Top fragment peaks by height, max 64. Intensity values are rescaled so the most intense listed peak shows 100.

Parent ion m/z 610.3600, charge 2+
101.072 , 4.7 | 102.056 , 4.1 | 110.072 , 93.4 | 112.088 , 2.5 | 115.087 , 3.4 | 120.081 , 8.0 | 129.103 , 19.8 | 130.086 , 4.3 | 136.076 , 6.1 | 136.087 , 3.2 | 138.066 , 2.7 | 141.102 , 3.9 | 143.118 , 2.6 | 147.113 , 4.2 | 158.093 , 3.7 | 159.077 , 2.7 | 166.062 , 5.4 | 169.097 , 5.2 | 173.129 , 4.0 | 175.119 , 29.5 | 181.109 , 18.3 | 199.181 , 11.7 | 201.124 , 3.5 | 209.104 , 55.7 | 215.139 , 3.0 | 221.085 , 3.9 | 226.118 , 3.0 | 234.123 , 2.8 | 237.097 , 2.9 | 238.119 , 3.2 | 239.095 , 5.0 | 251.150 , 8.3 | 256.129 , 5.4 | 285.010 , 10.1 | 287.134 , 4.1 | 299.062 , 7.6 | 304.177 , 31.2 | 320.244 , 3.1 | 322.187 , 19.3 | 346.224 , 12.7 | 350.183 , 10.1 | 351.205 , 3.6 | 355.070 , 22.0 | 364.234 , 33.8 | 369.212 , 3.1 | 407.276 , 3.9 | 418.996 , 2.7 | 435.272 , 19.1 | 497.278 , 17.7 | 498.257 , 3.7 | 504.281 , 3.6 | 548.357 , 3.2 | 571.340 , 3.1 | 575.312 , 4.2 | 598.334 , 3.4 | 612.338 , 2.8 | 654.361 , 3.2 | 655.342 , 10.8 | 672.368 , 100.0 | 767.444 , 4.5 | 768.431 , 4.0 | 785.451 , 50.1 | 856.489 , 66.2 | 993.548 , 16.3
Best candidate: LIHALPASLER
Confidence: firm
Modified residues: none; Precursor mass error: -2.5 ppm; Explained intensity: 78%; From protein: fMet-Leu-Phe receptor (FPR1, P21462); Residues: 312-322; Organism: Homo sapiens; Neutral mass: 1218.705 Da; Order not shown by the fragments: S8-E10
Assignments: 175.119 (y1+); 504.281 (y4+); 575.312 (y5+); 672.368 (y6+); 785.451 (y7+); 856.489 (y8+); 993.548 (y9+); 497.278 (y9++); 364.234 (b3+); 435.272 (b4+); 548.357 (b5+); 158.093 (y1-NH3+); 287.134 (y2-NH3+); 654.361 (y6-H2O+); 655.342 (y6-NH3+); 767.444 (y7-H2O+); 768.431 (y7-NH3+); 346.224 (b3-H2O+); 199.181 (a2+); 407.276 (a4+); 141.102 (int. PA-CO); 159.077 (int. AS); 169.097 (int. PA); 173.129 (int. SL-CO); 181.109 (int. HA-CO); 201.124 (int. SL); 209.104 (int. HA); 238.119 (int. PAS-H2O); 251.150 (int. IH); 256.129 (int. PAS); 322.187 (int. IHA); 369.212 (int. LPAS); 498.257 (int. PASLE); 102.056 (Imm-E); 110.072 (Imm-H); 112.088 (Imm-R-NH3)

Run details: The sample under study is from Homo sapiens. Protease: trypsin. Peptide fragmentation: HCD.